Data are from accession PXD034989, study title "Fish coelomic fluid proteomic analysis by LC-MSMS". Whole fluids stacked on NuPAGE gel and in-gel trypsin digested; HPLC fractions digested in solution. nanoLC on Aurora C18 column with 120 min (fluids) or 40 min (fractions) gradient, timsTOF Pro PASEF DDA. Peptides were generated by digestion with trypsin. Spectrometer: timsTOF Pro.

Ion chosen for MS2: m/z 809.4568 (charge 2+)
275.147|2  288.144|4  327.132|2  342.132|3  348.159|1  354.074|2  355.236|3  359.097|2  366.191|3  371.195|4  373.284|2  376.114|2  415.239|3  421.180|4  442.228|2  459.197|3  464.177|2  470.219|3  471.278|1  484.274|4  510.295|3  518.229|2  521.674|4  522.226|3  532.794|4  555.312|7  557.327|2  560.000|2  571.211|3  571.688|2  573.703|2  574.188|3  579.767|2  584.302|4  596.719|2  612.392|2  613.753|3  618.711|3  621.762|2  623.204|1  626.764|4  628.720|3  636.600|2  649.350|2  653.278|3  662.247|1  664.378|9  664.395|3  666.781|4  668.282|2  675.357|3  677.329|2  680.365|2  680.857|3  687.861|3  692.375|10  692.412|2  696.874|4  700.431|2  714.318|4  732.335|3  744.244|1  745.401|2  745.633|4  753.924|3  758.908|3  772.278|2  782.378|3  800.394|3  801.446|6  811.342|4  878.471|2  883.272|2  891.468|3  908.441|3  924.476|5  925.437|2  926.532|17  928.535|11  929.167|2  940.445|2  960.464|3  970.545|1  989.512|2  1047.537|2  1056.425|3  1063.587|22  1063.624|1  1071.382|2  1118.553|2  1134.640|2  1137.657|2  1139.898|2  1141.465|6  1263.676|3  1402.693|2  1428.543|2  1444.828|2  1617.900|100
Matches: {"LIQEAHPEAELIVR": "99%"}
Modifications: none; Elemental formula: C72H120N20O22; Calculated monoisotopic mass: 1616.8886 Da; Explained intensity: 46%; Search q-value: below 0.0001; Neutral mass: 1616.899 Da; Order not shown by the fragments: L1-Q3, L11-R14
Ion assignments: y6 (700.431) | y7 2+ (415.239) | y8 (926.532) | y9 (1063.587) | y10 (1134.640) | y11 (1263.676) | b3 (355.236) | b4 (484.274) | b5 (555.312) | b6 (692.375) | b9 (989.512) | b10 (1118.553) | y12-NH3 2+ (687.861) | b6-NH3 (675.357) | a6 (664.378) | precursor (1617.900)